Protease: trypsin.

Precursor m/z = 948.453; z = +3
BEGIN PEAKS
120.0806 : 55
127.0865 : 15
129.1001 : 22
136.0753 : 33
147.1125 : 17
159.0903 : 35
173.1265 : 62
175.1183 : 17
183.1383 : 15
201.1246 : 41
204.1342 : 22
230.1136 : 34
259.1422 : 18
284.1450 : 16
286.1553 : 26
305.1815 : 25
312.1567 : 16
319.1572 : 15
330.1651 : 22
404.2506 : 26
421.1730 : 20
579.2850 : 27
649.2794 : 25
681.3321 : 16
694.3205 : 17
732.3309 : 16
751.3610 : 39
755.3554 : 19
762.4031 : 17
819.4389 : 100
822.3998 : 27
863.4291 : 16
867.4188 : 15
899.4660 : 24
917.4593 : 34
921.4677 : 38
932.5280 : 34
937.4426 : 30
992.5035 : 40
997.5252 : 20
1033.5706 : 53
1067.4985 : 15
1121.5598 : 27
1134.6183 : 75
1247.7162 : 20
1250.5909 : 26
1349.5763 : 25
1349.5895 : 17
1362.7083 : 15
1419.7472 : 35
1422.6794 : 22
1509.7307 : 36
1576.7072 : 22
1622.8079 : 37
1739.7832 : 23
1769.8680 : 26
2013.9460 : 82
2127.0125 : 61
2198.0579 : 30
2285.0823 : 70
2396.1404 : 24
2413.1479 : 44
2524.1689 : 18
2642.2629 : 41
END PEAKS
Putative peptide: SITQESALDEFLSTAELADKDFAADR, 90%
Mods: none
Chemical formula: C122H191N31O47
Calculated mass: 2842.3509 Da
Bonds covered: 16 of 25
Precursor neutral mass: 2842.337 Da
Ions assigned: 2013.9460 -> y18 | 2285.0823 -> y21 | 173.1265 -> a2 | 2127.0125 -> y19 | 120.0806 -> imm(F) | 201.1246 -> b2 | 1622.8079 -> y15 | 1509.7307 -> y14 | 2198.0579 -> y20 | 937.4426 -> y8 | 579.2850 -> y5 | 822.3998 -> y7 | 1121.5598 -> y10 | 1769.8680 -> y16 | 1250.5909 -> y11 | 2396.1404 -> y22-H2O | 1422.6794 -> y13 | 1576.7072 -> b15-NH3 | 755.3554 -> y14++ | 2524.1689 -> y23-H2O | 175.1183 -> y1 | 694.3205 -> y6